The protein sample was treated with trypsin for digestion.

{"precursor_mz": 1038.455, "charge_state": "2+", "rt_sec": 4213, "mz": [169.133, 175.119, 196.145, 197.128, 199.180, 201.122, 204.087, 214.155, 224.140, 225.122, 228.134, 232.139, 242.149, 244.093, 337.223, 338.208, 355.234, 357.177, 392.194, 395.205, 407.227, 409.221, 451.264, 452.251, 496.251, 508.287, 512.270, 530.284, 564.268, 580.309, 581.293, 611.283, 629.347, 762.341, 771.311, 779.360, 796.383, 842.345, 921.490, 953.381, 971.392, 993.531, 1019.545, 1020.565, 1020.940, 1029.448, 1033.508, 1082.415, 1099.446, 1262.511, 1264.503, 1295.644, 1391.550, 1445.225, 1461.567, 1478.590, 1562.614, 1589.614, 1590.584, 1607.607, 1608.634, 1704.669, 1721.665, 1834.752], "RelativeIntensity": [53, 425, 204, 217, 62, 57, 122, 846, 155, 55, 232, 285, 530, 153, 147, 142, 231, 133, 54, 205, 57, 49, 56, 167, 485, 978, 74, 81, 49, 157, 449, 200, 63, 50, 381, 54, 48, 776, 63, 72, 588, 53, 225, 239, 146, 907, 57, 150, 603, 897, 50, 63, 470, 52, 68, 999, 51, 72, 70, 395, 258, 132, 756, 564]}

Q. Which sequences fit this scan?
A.
1) QILNESEYQEAC[Carbamidomethyl]DTYGR (confidence 99%)

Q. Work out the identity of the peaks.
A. y(12) 1478.590, parent-H2O²⁺ 1029.448, y(10) 1262.511, a(2) 214.155, y(7) 842.345, y(14) 1721.665, y(9) 1099.446, y(8) 971.392, y(15) 1834.752, b(2) 242.149, y(4) 496.251, y(11) 1391.550, b(5)-NH3 581.293, y(1) 175.119, y(6) 771.311, y(2) 232.139, int(LN) 228.134, b(3) 355.234, y(3) 395.205, y(5) 611.283, b(4)-NH3 452.251, b(5)-H2O 580.309, b(2)-H2O 224.140, int(NE) 244.093, y(9)-NH3 1082.415, b(3)-H2O 337.223, b(3)-NH3 338.208, int(LNE) 357.177, y(8)-H2O 953.381, y(13)-H2O 1589.614, y(13)-NH3 1590.584, y(12)-NH3 1461.567, b(4)-H2O 451.264, b(2)-NH3 225.122, b(7)-H2O 796.383